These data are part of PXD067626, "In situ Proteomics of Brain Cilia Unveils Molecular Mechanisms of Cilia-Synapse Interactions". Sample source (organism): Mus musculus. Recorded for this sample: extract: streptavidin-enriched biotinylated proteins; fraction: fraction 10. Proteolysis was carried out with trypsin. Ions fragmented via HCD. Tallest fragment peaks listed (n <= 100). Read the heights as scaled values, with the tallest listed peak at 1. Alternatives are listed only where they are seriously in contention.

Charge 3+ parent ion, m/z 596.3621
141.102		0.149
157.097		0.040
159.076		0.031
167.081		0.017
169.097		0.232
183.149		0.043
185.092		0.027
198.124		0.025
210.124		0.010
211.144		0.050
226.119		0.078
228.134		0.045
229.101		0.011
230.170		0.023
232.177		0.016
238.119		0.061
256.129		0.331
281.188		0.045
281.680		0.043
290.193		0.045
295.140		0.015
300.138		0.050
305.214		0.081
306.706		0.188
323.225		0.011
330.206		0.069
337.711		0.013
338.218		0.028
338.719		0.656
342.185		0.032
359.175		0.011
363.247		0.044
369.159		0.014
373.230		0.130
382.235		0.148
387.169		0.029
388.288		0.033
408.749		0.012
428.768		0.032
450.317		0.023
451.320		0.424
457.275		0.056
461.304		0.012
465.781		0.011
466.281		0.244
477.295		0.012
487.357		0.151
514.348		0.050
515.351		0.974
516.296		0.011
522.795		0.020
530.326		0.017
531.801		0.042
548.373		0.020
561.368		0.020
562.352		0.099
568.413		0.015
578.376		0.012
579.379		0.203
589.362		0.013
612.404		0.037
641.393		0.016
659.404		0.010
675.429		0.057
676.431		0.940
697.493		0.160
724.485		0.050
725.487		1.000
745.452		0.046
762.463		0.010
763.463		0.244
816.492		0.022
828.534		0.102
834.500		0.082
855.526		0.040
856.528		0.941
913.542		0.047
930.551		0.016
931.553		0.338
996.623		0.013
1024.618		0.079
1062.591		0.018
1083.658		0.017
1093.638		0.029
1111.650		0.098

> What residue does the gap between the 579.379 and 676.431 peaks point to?
The gap equals 97.052 and corresponds to proline (P), which has a residue mass of 97.053.

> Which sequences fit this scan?
1. (+304.21)-PIPIMPASPQK(+304.21)	high, 99%

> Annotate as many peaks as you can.
451.320 [y1], 579.379 [y2], 290.193 [y2++], 676.431 [y3], 338.719 [y3++], 763.463 [y4], 382.235 [y4++], 834.500 [y5], 931.553 [y6], 466.281 [y6++], 1062.591 [y7], 531.801 [y7++], 515.351 [b2], 612.404 [b3], 725.487 [b4], 856.528 [b5], 1024.618 [b7], 1111.650 [b8], 561.368 [y2-H2O], 562.352 [y2-NH3], 281.680 [y2-NH3++], 659.404 [y3-NH3], 330.206 [y3-NH3++], 745.452 [y4-H2O], 373.230 [y4-H2O++], 816.492 [y5-H2O], 408.749 [y5-H2O++], 913.542 [y6-H2O], 457.275 [y6-H2O++], 522.795 [y7-H2O++], 1093.638 [b8-H2O], 487.357 [a2], 697.493 [a4], 828.534 [a5], 996.623 [a7], 1083.658 [a8], 141.102 [internal PA-CO], 157.097 [internal SP-CO], 159.076 [internal AS], 167.081 [internal SP-H2O], 169.097 [internal PA], 183.149 [internal IP-CO], 185.092 [internal SP], 198.124 [internal PQ-CO], 211.144 [internal IP], 226.119 [internal PQ], 229.101 [internal MP], 238.119 [internal PAS-H2O], 256.129 [internal PAS], 300.138 [internal MPA], 342.185 [internal PIM], 387.169 [internal MPAS], 305.214 [tag ion]

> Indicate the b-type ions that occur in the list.
b2, b3, b4, b5, b7 and b8.

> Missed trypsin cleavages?
Count: 0.

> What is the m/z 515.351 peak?
The ion b2 gives the peak at m/z 515.351; it corresponds to the first 2 residues (PI), charge 1+.

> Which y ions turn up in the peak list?
y1, y2, y3, y4, y5, y6 and y7.